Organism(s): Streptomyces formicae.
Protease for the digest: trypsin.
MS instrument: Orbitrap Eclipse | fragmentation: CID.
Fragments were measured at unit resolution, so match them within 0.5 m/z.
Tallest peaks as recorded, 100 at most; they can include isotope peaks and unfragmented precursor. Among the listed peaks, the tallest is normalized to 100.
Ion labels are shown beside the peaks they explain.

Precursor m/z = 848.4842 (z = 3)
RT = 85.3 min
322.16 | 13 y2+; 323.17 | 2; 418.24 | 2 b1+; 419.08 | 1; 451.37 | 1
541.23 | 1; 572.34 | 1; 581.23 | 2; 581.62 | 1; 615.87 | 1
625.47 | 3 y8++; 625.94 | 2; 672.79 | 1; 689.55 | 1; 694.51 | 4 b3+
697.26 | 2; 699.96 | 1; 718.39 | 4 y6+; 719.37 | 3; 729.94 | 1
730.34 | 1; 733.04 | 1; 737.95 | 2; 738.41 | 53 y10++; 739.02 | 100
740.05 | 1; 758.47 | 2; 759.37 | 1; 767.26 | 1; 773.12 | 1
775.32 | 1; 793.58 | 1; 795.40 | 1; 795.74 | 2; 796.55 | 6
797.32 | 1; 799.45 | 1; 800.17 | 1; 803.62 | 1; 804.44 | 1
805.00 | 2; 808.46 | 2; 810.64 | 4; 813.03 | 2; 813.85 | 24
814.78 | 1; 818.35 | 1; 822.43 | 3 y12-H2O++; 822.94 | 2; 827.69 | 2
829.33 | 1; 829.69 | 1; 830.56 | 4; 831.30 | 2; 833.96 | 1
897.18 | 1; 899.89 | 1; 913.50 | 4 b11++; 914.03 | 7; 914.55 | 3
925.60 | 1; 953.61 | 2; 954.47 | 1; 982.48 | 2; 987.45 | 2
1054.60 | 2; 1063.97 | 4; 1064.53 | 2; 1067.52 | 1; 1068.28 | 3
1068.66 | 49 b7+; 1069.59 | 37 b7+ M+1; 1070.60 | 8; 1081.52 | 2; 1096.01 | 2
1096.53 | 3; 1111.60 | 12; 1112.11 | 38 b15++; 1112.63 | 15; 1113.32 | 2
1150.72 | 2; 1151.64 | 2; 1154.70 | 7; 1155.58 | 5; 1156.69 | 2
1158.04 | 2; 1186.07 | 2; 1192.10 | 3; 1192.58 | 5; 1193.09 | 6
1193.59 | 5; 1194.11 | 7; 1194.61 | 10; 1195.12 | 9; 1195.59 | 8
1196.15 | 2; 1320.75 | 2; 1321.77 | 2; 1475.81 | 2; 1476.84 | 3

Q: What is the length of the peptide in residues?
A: 17 residues long.

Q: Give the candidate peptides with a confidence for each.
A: [+304.2071]-LYLTSADPEVK[+304.2071]PALDFR (very strong, 99%)